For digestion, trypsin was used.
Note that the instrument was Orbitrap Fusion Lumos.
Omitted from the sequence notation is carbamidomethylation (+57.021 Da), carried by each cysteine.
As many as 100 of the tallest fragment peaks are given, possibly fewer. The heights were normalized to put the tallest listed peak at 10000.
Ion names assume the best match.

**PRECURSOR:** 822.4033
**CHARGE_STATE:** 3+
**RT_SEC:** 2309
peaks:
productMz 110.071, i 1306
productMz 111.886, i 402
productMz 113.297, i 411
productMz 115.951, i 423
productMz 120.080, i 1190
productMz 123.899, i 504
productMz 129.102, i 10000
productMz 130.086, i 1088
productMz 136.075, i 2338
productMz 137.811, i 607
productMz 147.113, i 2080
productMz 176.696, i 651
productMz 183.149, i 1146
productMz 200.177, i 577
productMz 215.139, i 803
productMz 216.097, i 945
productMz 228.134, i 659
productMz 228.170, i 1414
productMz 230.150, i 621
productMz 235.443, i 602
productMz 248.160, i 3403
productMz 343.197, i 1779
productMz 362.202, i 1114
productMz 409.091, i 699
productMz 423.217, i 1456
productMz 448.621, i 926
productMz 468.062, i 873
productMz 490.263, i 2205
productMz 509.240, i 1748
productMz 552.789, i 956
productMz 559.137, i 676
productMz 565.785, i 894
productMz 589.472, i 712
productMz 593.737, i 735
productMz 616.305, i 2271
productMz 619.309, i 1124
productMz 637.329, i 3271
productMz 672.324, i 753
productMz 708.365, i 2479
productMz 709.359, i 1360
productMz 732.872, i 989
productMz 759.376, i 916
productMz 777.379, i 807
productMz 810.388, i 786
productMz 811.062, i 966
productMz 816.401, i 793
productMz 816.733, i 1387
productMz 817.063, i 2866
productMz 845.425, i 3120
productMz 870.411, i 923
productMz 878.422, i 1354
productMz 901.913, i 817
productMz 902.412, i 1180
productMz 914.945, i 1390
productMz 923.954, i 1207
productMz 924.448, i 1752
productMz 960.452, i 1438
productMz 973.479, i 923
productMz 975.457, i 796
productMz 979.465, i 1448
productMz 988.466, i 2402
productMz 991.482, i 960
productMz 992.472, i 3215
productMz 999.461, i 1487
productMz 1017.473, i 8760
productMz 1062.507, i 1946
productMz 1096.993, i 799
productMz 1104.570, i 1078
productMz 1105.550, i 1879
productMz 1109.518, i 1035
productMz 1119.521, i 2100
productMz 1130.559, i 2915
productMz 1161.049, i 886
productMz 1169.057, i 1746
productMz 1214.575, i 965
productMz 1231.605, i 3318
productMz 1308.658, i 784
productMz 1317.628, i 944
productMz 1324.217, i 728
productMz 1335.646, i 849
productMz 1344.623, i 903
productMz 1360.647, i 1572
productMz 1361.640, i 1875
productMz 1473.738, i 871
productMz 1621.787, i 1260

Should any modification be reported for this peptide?
Yes, it bears deamidation on Q5.

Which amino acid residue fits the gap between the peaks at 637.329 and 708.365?
Observed difference: 71.036. Matching residue: alanine (A). Residue mass: 71.037.

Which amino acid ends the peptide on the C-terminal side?
Lysine (K)

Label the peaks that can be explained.
147.113 is y(1), 248.160 is y(2), 362.202 is y(3), 637.329 is y(5), 708.365 is y(6), 845.425 is y(7), 423.217 is y(7)++, 960.452 is y(8), 1017.473 is y(9), 509.240 is y(9)++, 1130.559 is y(10), 565.785 is y(10)++, 1231.605 is y(11), 616.305 is y(11)++, 1360.647 is y(12), 1473.738 is y(13), 923.954 is y(17)++, 1119.521 is y(20)++, 1169.057 is y(21)++, 228.170 is b(2), 343.197 is b(3), 490.263 is b(4), 619.309 is b(5), 777.379 is b(7), 878.422 is b(8), 992.472 is b(9), 1105.550 is b(10), 1335.646 is b(12), 914.945 is b(17)++, 988.466 is b(18)++, 1109.518 is b(20)++, 129.102 is y(1)-H2O, 130.086 is y(1)-NH3, 230.150 is y(2)-H2O, 999.461 is y(9)-H2O, 1214.575 is y(11)-NH3, 759.376 is b(7)-H2O, 1317.628 is b(12)-H2O, 870.411 is b(16)-H2O++, 979.465 is b(18)-H2O++, 200.177 is a(2), 816.401 is p-H2O+++, 816.733 is p-NH3+++, 215.139 is int. TI, 216.097 is int. TN, 228.134 is int. NL, 110.071 is imm. H, 120.080 is imm. F, 817.063 is p-NH3+++ isotope, 924.448 is y(17)++ isotope, 1361.640 is y(12) isotope

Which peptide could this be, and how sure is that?
KVDFQ[Deamidated]GTTNLETIGDHAFQNTK
Match probability: 98%